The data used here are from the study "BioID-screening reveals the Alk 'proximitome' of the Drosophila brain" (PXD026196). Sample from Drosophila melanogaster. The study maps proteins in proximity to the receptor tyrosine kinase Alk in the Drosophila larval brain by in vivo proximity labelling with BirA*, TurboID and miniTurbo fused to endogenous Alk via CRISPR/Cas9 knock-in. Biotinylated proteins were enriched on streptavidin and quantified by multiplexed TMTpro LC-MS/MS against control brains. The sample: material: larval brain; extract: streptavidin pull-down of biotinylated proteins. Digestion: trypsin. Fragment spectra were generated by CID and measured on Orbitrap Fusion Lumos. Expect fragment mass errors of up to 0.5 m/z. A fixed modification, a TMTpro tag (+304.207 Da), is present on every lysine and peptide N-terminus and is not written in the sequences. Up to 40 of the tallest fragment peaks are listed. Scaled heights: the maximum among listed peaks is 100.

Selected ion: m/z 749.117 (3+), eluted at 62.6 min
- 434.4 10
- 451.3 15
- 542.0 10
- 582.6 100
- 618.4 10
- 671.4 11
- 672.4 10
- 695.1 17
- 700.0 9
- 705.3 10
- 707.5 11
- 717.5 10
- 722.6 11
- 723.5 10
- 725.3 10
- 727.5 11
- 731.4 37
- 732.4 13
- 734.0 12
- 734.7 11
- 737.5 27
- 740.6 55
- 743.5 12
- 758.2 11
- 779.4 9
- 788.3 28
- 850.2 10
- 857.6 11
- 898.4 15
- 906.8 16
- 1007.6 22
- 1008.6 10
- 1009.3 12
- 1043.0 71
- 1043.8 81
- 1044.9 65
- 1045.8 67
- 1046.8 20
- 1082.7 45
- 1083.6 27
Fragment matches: 451.3: y1+, 671.4: y3+, 857.6: y5+, 1082.7: y7+, 542.0: y7++, 758.2: y8++, 850.2: y10++, 906.8: y11++, 618.4: b3+, 731.4: b4+, 582.6: b5++, 695.1: b7++, 788.3: b9++, 898.4: b11++ or y11-NH3++, 743.5: prec-H2O+++, 732.4: b4+ isotope, 1083.6: y7+ isotope
Match: ELALKPQGEGYK
Est. probability: 99%
Mods: only the fixed ones | Chemical formula: C84[13C]21H172N18[15N]6O28 | Calculated mass: 2244.3300 Da | Bonds covered: 8 of 11 | From protein: Peptidyl-prolyl cis-trans isomerase (Dmel\CG2852, Q9W227) | Protein positions: 63-74 | Taxon: Drosophila melanogaster | Neutral mass: 2244.329 Da | Order not shown by the fragments: P6-Q7, G8-E9, G10-Y11